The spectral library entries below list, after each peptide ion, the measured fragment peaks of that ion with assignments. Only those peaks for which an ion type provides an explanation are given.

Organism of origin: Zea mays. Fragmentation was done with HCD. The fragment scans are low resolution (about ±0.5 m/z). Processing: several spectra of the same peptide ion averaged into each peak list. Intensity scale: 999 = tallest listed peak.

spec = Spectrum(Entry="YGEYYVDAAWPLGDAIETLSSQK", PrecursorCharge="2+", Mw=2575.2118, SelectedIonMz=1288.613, peaks=[
    (258.23,84,"y2-NH3"),
    (350.16,215,"b3"),
    (449.32,158,"y4"),
    (485.33,72,"a4"),
    (513.26,122,"b4"),
    (562.32,78,"y5"),
    (631.43,150,"y12 2+"),
    (648.41,90,"a5"),
    (663.42,165,"y6"),
    (664.36,66,"y6 isotope"),
    (676.39,62,"b5"),
    (747.51,69,"a6"),
    (792.51,167,"y7"),
    (892.54,74,"y17-H2O 2+"),
    (905.58,80,"y8"),
    (933.55,65,"a8"),
    (961.59,56,"b8"),
    (976.65,140,"y9"),
    (1032.58,97,"b9"),
    (1148.63,125,"y11"),
    (1261.73,56,"y12"),
    (1340.77,76,"y13-H2O"),
    (1358.80,999,"y13"),
    (1359.78,392,"y13 isotope"),
    (1544.88,231,"y14"),
    (1545.85,142,"y14 isotope"),
    (1615.89,72,"y15"),
    (1687.05,63,"y16"),
    (1801.93,74,"y17")
])
Estimated probability: 99%